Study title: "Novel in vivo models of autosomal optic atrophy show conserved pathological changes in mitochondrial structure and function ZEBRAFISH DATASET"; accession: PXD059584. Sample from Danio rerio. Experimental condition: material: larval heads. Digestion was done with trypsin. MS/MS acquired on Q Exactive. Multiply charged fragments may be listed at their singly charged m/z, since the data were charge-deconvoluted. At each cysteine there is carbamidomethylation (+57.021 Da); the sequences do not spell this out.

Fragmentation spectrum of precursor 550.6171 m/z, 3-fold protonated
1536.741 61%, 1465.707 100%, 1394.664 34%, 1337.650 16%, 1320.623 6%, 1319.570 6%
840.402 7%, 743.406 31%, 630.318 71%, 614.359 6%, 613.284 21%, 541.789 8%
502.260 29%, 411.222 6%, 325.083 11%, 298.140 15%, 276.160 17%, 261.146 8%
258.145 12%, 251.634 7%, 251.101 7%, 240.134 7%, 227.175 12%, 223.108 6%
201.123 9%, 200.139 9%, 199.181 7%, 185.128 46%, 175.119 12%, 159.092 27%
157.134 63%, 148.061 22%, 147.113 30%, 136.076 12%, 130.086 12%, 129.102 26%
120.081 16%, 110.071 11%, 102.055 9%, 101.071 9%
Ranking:
- LAAGWEDRFSQLEK (high, 90%)
Modifications: none; Theoretical neutral mass: 1648.8209 Da; Precursor mass error: +5.2 ppm; Intensity explained: 57%; Bonds covered: 5 of 13; Protein match: Spectrin beta chain (sptbn2, A0AB32TRJ9); Taxon: Danio rerio; Measured neutral mass: 1648.829 Da
Fragment annotation: imm(Q) (101.071), imm(E) (102.055), imm(F) (120.081), y1-H2O (129.102), y1-NH3 (130.086), y1 (147.113), a2 (157.134), imm(W) (159.092), b2 (185.128), y2-H2O (258.145), y10-NH3 (1320.623), y10 (1337.650), y11 (1394.664), y12 (1465.707), y13 (1536.741)